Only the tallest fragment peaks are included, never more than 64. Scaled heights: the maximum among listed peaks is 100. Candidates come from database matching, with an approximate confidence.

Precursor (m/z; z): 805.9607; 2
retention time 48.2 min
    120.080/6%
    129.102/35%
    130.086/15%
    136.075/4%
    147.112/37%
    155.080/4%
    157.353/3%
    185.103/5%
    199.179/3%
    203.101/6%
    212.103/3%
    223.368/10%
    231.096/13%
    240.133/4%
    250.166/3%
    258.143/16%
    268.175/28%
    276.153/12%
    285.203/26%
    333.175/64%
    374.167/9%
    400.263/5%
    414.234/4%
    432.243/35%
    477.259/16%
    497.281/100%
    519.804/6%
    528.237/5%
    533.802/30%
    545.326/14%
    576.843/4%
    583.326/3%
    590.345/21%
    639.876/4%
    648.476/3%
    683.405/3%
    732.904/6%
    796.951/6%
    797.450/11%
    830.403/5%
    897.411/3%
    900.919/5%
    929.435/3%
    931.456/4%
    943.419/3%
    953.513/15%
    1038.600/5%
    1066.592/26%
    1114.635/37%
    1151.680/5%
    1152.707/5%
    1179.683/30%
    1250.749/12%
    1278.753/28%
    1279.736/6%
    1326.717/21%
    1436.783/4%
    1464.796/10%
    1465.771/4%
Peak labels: 147.112 [y1+ +K] | 276.153 [y2+ +E] | 333.175 [y3+ +G] | 432.243 [y4+ +V] | 545.326 [y5+ +L] | 1114.635 [y12+] | 1326.717 [y14+ +PN(+0.98)] | 285.203 [b2+ +KR] | 497.281 [b4+ +PN(+0.98)] | 953.513 [b10+] | 477.259 [b10++] | 1066.592 [b11+ +L] | 533.802 [b11++] | 1179.683 [b12+ +L] | 590.345 [b12++] | 1278.753 [b13+ +V] | 639.876 [b13++] | 1464.796 [b15+ +GE] | 732.904 [b15++] | 129.102 [y1-H2O+] | 130.086 [y1-NH3+] | 258.143 [y2-H2O+] | 414.234 [y4-H2O+] | 268.175 [b2-NH3+] | 1038.600 [a11+] | 1151.680 [a12+] | 1250.749 [a13+] | 796.951 [precursor-H2O++] | 797.450 [precursor-NH3++]
Best match: KRPN(+0.98)GVSAAALLVGEK [0.99]
Intensity explained: 82% | Bond coverage: 8 of 15 | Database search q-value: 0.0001 | Protein's organism: Mus musculus | Neutral mass: 1609.907 Da | Order not fixed by the main ion series: K1-R2, P3-N4, G5-A10

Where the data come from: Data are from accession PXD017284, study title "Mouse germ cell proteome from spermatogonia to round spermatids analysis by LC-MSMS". Material from Mus musculus was analysed. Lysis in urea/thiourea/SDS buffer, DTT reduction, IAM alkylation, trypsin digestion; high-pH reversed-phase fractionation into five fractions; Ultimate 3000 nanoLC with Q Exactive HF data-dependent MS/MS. Conditions of this sample: material: male germ cells; fraction: fraction 4. The protease used was trypsin. Which instrument and fragmentation? Q Exactive HF and HCD.